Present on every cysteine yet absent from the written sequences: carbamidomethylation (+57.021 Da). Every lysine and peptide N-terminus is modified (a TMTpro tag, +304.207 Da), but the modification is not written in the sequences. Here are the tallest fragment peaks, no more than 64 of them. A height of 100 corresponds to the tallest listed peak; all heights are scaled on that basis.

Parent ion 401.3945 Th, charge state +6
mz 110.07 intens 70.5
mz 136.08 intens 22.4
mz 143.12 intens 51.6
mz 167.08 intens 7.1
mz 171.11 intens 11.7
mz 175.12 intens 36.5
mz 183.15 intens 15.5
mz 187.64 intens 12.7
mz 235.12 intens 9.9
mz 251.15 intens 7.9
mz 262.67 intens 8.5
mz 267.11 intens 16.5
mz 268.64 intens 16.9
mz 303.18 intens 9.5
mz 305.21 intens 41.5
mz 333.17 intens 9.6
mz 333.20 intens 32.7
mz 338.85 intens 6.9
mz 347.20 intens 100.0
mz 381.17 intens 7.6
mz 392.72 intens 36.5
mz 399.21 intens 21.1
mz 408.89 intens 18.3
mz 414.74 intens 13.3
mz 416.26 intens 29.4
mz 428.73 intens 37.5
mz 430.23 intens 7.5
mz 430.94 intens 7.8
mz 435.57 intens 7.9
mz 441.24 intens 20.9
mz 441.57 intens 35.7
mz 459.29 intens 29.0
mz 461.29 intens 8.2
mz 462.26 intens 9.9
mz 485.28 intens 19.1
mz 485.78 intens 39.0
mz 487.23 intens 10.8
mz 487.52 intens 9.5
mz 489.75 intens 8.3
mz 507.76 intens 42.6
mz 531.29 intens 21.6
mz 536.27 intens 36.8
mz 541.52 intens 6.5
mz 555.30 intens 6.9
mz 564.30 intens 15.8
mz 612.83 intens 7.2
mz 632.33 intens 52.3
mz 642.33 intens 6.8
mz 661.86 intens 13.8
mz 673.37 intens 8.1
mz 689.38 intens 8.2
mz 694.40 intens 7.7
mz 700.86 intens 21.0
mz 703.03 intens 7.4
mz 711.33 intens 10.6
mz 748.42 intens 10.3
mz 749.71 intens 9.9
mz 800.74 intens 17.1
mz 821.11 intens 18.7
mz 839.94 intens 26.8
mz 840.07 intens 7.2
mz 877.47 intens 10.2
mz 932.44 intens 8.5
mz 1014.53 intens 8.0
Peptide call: PGPHYLLPPIHEVIHSHR (99%)
PTMs: only the fixed ones
Error: -2.6 ppm
Intensity explained: 50%
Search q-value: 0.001
Precursor neutral mass: 2402.323 Da
Specificity: one end was not made by the enzyme
Peaks accounted for:
- 175.12: y1
- 399.21: y3
- 536.27: y4
- 268.64: y4²⁺
- 748.42: y6
- 877.47: y7
- 1014.53: y8
- 507.76: y8²⁺
- 338.85: y8³⁺
- 564.30: y9²⁺
- 612.83: y10²⁺
- 408.89: y10³⁺
- 441.24: y11³⁺
- 459.29: b2
- 347.20: b4²⁺
- 428.73: b5²⁺
- 485.28: b6²⁺
- 430.23: y7-H2O²⁺
- 555.30: y9-H2O²⁺
- 235.12: internal PH
- 251.15: internal IH
- 267.11: internal HE
- 673.37: internal PPIHEV
- 110.07: imm. H
- 136.08: imm. Y
- 305.21: intact tag

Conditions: The sample was prepared from Homo sapiens. Post-mortem spinal cord tissue from C9orf72 ALS patients treated with the antisense oligonucleotide BIIB078, untreated C9orf72 ALS cases and controls was profiled by global proteomics to assess target engagement and proteome changes. Samples were TMT-multiplexed in two batches, each fractionated offline by high-pH reversed-phase chromatography. Sample conditions: run type: fraction series; material: spinal cord tissue; extract: high-pH reversed-phase peptide fraction; fraction: 24. The digestion used trypsin. These are HCD spectra acquired on Orbitrap Astral.